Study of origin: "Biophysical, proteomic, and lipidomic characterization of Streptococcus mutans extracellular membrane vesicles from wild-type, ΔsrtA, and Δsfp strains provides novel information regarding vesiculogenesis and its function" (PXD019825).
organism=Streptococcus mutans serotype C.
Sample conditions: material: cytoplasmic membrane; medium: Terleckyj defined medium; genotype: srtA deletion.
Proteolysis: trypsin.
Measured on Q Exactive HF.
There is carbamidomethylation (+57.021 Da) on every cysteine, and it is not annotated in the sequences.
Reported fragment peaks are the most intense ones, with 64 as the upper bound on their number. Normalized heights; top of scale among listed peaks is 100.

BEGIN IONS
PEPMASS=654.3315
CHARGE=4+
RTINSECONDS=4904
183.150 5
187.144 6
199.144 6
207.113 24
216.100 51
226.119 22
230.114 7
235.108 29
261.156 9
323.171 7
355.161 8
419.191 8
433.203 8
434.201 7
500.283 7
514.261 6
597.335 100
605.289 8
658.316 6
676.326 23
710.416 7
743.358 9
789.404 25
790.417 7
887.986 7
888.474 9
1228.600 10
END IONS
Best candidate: SFAQPQESTTLESQLEQLPPQQK (about even)
Labelled peaks: 207.11 -> a2+, 216.10 -> int SQ, 226.12 -> int QP, 235.11 -> b2+, 323.17 -> int PPQ, 355.16 -> int PQE, 434.20 -> b4+, 500.28 -> y4+, 597.34 -> y5+, 710.42 -> y6+